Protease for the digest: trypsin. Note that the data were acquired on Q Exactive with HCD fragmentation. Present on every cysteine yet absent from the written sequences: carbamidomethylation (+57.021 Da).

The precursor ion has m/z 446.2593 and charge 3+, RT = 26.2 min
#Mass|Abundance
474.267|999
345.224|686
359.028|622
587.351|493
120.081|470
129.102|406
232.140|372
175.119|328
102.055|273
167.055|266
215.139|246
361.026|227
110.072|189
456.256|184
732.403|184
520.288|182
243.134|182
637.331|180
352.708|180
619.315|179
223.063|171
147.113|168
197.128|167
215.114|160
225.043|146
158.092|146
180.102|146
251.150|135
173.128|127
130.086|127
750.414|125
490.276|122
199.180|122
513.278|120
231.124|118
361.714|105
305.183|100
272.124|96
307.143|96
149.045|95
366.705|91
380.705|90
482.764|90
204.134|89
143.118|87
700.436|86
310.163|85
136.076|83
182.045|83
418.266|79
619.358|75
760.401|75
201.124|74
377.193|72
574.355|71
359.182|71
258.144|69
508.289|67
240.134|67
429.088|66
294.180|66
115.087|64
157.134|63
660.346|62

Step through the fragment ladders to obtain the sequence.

The 3+ precursor at m/z 446.2593 corresponds to a neutral mass of 1335.756 Da.

y ladder, read from the C-terminal end, beginning with water plus a proton (19.018):
y1 175.119: +156.101 = R
y2 232.140: +57.021 = G
y3 345.224: +113.084 = L/I
y4 474.267: +129.043 = E
y5 587.351: +113.084 = L/I
y6 700.436: +113.085 = L/I
From the last y ion to the intact peptide (MH+): 636.33 = residues not identified by this step

b ladder as read from the N-terminus, with a proton (1.007) as the base:
b2 258.144: +257.137 = a gap, perhaps E + K, or R + T
b4 508.289: +250.145 = a gap, perhaps H + L/I
b5 637.331: +129.042 = E
b6 750.414: +113.083 = L/I

Partial sequence: [257.137][250.145]ELLELGR. L stands for leucine or isoleucine, which have the same mass.

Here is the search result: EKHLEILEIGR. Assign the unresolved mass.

257.137: EK, 257.138 by calculation
250.145: HL, 250.143 by calculation
Its calculated mass is 1335.751 Da, and the precursor gives 1335.756.

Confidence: confident, 99%
Ion assignments: y1 +R = 175.119, y2 +G = 232.140, y3 +I = 345.224, y4 +E = 474.267, y5 +L = 587.351, y5++ = 294.180, y6 +I = 700.436, b2 +EK = 258.144, b4 +HL = 508.289, b5 +E = 637.331, b6 +I = 750.414, y1-NH3 = 158.092, y2-NH3 = 215.114, y4-H2O = 456.256, b2-H2O = 240.134, b3-H2O = 377.193, b4-H2O = 490.276, b5-H2O = 619.315, b5-H2O++ = 310.163, b6-H2O = 732.403, b6-H2O++ = 366.705, a1 = 102.055, internal LE-CO = 215.139, internal LE = 243.134, internal HL = 251.150, immonium H = 110.072
Likely co-fragmented peptide: IRNEFTGVLTGK/3 at m/z 445.59, with y1 = 147.113, y2 = 204.134, y3 = 305.183, y4 = 418.266, b4 = 513.278, y6 = 574.355, b5 = 660.346